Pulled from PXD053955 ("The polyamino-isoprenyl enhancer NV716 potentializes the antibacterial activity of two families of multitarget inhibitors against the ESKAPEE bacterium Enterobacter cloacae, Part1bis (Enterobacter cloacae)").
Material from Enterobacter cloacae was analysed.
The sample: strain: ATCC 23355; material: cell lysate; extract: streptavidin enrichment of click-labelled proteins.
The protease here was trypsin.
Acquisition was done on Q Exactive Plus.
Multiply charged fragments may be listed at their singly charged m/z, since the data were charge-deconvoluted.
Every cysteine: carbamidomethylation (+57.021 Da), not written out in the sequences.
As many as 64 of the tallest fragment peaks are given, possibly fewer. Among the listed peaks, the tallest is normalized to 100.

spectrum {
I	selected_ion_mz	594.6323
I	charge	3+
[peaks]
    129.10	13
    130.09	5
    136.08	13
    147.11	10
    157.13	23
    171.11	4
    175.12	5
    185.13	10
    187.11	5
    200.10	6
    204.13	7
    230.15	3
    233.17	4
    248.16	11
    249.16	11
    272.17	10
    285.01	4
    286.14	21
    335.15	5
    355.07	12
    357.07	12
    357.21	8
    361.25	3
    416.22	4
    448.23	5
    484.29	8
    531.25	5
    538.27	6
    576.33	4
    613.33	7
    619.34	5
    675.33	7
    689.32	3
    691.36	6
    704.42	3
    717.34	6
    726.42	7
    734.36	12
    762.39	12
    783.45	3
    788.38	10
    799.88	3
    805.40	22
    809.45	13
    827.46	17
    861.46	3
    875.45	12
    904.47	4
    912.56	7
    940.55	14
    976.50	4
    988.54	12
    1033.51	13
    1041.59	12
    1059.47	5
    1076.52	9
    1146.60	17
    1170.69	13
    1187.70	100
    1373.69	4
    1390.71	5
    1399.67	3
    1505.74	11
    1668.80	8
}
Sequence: IYDSDSILSLHHEPR
Confidence in the match: 0.99
Modified residues: none
Formula: C78H120N22O26
Precursor mass error: +0.4 ppm
Cleavages seen: 9 of 14
Order not fixed by the main ion series: S4-I7, S9-L10, H12-E13
Peak labels:
* 136.08 = imm. Y
* 988.54 = y8
* 875.45 = y7
* 249.16 = a2
* 1505.74 = y13
* 272.17 = y2
* 1668.80 = y14
* 675.33 = y5
* 538.27 = y4
* 175.12 = y1
* 1390.71 = y12
* 1373.69 = y12-NH3